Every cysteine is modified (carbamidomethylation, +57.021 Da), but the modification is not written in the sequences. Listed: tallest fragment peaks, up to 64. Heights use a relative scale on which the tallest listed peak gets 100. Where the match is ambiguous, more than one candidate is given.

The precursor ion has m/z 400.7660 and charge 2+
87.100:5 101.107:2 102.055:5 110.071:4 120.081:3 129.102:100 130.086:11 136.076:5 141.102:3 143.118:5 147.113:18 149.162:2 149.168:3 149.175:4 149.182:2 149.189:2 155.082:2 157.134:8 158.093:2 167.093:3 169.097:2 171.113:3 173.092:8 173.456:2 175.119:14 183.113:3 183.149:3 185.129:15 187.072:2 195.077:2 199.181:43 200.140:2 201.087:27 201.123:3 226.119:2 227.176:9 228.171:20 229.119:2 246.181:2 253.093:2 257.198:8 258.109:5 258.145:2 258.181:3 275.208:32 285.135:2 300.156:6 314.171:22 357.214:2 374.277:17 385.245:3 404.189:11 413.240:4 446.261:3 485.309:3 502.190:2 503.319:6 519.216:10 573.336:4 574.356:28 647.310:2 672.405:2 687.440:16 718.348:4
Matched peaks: 129.102 y1-H2O; 199.181 a2; 275.208 y2; 574.356 y5; 314.171 internal-LAE; 147.113 y1; 374.277 y3; 687.440 y6; 130.086 y1-NH3; 227.176 b2; 257.198 y2-H2O; 300.156 internal-AEV; 503.319 y4; 102.055 imm E; 413.240 internal-LAEV; 485.309 y4-H2O; 258.181 y2-NH3; 101.107 imm K; 357.214 internal-EVK
Proposed peptides:
* ILAEVKK [70%]
* LIAEVKK [25%]
The sequence fits with Ile and with Leu.
Measured neutral mass: 799.517 Da

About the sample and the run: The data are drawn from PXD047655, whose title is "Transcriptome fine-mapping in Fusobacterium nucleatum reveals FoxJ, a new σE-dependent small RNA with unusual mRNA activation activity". Organism: Fusobacterium nucleatum subsp. nucleatum ATCC 23726. Recorded for this sample: strain: ATCC 23726; material: cells; genome: NZ_CP028109.1. Digestion: trypsin. Fragmentation was carried out by HCD, with Orbitrap Fusion as the instrument.